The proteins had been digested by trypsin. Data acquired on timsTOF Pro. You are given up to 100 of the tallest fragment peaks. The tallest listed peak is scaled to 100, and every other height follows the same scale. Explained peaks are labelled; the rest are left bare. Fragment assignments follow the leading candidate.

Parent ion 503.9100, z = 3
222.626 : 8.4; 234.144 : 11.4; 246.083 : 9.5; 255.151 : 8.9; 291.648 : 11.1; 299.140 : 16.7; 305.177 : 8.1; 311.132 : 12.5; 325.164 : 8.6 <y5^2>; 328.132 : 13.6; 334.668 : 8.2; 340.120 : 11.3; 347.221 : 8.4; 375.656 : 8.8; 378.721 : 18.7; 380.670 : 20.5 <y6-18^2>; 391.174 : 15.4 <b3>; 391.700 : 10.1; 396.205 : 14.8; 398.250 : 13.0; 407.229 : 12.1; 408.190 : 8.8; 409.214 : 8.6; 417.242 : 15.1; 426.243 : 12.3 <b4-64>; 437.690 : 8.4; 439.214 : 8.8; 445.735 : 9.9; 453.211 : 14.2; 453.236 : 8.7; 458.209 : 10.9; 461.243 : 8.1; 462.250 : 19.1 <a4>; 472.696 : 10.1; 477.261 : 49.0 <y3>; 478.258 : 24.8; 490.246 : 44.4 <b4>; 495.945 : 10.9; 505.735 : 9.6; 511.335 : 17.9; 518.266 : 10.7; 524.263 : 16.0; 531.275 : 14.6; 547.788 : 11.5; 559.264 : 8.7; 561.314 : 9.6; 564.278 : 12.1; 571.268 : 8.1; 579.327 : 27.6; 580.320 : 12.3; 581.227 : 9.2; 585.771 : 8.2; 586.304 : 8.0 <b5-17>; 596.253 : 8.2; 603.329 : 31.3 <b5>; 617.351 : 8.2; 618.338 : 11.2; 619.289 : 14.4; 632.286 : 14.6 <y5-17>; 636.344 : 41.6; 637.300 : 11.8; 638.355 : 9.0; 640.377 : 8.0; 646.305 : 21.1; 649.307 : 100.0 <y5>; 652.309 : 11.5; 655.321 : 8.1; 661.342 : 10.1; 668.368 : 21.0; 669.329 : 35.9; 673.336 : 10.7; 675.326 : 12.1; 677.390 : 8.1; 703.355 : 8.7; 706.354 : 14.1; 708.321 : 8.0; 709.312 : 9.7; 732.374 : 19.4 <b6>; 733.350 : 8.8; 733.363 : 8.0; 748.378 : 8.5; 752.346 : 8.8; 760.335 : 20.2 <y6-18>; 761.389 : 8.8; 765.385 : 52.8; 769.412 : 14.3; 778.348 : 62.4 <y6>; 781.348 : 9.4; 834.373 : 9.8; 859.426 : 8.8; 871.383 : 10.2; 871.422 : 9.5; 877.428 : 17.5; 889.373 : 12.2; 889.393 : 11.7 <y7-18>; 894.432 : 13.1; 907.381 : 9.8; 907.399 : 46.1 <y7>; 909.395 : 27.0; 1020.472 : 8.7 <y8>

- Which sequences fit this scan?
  {"RM(+15.99)SVIEEGDC(+71.04)KR": "99%"}

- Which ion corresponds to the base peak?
  m/z 649.307 = y5; the last 5 residues (GDCKR), charge 1+.

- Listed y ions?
  y3, y5, y6, y7 and y8.